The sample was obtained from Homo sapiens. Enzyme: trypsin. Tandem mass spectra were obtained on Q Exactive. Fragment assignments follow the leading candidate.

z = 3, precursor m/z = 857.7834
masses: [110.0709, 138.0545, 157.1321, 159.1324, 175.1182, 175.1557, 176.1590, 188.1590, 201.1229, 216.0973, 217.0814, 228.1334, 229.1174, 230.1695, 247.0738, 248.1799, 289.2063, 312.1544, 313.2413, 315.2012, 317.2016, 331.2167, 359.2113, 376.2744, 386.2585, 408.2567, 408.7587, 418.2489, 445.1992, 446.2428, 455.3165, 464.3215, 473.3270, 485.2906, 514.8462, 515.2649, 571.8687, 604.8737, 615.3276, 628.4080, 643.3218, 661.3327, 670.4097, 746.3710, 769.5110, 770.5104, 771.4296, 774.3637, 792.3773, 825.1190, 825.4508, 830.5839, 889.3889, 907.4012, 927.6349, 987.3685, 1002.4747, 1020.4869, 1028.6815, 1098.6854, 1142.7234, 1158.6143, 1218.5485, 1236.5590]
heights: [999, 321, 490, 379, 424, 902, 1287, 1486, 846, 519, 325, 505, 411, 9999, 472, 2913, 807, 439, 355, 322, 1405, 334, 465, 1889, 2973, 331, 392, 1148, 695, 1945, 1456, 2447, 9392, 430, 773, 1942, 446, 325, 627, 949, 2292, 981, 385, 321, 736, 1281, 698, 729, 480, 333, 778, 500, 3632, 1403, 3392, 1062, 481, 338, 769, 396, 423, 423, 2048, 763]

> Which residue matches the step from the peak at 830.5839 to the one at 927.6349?
The gap comes to 97.0510. The residue that fits is proline (P), residue mass 97.0528.

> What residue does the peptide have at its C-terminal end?
Lysine (K)

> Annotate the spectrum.
376.2744 y1; 473.3270 y2; 830.5839 y3; 927.6349 y4; 464.3215 y4²⁺; 1028.6815 y5; 514.8462 y5²⁺; 1142.7234 y6; 571.8687 y6²⁺; 628.4080 y7²⁺; 317.2016 b1; 446.2428 b2; 987.3685 b6; 455.3165 y2-H2O; 515.2649 b3-H3PO4; 643.3218 b4-H3PO4; 774.3637 b5-H3PO4; 889.3889 b6-H3PO4; 1002.4747 b7-H3PO4; 1218.5485 b9-H3PO4; 289.2063 a1; 418.2489 a2; 825.1190 prec-H3PO4³⁺; 201.1229 internal-DI-CO; 216.0973 internal-NT; 217.0814 internal-TD; 228.1334 internal-IN; 229.1174 internal-DI; 247.0738 internal-MD; 670.4097 internal-NTPK[TMT6plex]; 230.1695 tag ion; 825.4508 prec-H3PO4³⁺ isotope

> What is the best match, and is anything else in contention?
[TMT6plex]-SES[Phospho]QMDITDINTPK[TMT6plex]PK[TMT6plex], 0.90; alternatively [TMT6plex]-SESQMDIT[Phospho]DINTPK[TMT6plex]PK[TMT6plex], 0.05
These differ only in where the modification sits.